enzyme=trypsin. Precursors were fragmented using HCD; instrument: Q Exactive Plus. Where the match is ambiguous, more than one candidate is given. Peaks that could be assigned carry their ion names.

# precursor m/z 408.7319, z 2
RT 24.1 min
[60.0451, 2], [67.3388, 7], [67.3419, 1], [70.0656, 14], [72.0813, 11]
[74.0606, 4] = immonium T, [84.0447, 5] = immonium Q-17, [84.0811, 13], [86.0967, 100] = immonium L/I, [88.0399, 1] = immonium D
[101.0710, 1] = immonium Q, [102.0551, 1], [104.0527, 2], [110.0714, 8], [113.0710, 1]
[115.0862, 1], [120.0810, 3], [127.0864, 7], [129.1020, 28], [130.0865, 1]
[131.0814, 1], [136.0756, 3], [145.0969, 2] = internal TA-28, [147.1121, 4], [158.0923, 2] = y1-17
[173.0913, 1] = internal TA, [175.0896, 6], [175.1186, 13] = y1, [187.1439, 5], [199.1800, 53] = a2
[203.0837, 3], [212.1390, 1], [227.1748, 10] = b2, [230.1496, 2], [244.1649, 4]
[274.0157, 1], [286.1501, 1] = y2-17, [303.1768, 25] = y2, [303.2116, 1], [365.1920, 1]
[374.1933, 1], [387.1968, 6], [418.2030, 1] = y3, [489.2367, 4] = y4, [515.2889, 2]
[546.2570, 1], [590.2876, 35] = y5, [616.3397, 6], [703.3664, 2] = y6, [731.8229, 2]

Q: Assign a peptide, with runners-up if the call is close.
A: LITADQR, very strong, 99%

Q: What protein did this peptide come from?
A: Dedicator of cytokinesis protein 8 (DOCK8, Q8NF50), residues 2034 to 2040.